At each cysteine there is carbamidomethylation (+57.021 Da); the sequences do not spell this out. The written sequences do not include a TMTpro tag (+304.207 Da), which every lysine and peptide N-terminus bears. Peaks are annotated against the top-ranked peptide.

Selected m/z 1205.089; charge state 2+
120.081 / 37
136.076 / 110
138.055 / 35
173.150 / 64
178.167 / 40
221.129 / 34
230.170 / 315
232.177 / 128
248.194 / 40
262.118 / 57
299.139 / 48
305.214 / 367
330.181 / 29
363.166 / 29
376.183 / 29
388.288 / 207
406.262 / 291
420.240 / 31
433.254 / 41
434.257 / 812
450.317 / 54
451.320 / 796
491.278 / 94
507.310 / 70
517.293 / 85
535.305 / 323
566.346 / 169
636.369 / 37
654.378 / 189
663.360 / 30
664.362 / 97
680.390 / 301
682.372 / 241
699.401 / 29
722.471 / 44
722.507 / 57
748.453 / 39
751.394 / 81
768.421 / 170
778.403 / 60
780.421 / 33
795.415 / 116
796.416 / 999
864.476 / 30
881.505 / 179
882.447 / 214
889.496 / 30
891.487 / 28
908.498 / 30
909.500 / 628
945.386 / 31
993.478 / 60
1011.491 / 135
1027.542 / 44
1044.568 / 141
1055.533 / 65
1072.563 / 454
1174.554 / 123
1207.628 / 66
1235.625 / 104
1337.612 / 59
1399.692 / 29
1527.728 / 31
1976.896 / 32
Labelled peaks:
451.320 y1 +K
566.346 y2 +D
680.390 y3 +N
795.415 y4 +D
882.447 y5 +S
1011.491 y6 +E
1174.554 y7 +Y
1337.612 y8 +Y
434.257 b1 +E
535.305 b2 +T
682.372 b3 +F
796.416 b4 +N
909.500 b5 +L
1072.563 b6 +Y
1235.625 b7 +Y
1527.728 b9 +YE
663.360 y3-NH3
993.478 y6-H2O
517.293 b2-H2O
664.362 b3-H2O
778.403 b4-H2O
891.487 b5-H2O
1055.533 b6-NH3
406.262 a1
507.310 a2
654.378 a3
768.421 a4
881.505 a5
1044.568 a6
1207.628 a7
262.118 int FN
363.166 int TFN
120.081 imm. F
136.076 imm. Y
305.214 whole tag
Possible sequences: {"ETFNLYYYESDNDK": "99%"}
Calculated monoisotopic mass: 2408.1669 Da | Explained intensity: 81% | Bonds covered: 13 of 13 | Protein: receptor protein-tyrosine kinase (Epha4, D3ZZK3) | Protein positions: 120-133 | Species: Rattus norvegicus | Stretches of unproven order: none

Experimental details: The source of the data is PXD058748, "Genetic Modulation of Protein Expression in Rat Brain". Species: Rattus norvegicus. Sample details: material: whole brain. For digestion, trypsin was used. Which instrument and fragmentation? Orbitrap Fusion and HCD.